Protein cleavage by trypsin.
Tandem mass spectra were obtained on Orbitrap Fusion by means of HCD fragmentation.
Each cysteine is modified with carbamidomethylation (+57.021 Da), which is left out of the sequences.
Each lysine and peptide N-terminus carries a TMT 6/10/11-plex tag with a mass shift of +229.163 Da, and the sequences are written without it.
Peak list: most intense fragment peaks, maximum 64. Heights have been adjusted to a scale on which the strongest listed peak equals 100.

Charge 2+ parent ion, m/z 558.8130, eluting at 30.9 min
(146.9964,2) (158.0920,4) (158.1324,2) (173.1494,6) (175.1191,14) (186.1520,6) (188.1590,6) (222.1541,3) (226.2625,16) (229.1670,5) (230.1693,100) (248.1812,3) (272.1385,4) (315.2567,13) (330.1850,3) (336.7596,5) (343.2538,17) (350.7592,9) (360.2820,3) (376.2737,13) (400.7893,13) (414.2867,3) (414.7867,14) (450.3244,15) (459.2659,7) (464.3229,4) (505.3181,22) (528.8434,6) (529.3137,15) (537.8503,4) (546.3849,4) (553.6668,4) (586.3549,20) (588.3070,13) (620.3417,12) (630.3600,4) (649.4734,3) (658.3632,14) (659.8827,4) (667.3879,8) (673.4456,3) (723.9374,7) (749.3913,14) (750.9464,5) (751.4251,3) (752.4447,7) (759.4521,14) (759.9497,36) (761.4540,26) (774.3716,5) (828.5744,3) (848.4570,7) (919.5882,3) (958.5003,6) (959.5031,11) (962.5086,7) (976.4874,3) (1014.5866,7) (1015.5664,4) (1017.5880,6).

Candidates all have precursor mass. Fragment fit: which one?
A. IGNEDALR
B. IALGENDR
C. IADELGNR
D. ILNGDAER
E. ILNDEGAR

C
Matching b and y ions: 3 for A, 4 for B, 8 for C, 3 for D and 3 for E.

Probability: 0.95
Matched peaks:
ion	m/z
y1-NH3	158.0920
y1	175.1191
cleaved tag	230.1693
y2-NH3	272.1385
a1	315.2567
b1	343.2538
b2	414.2867
y4	459.2659
b3	529.3137
y5	588.3070
a4	630.3600
b4	658.3632
y7	774.3716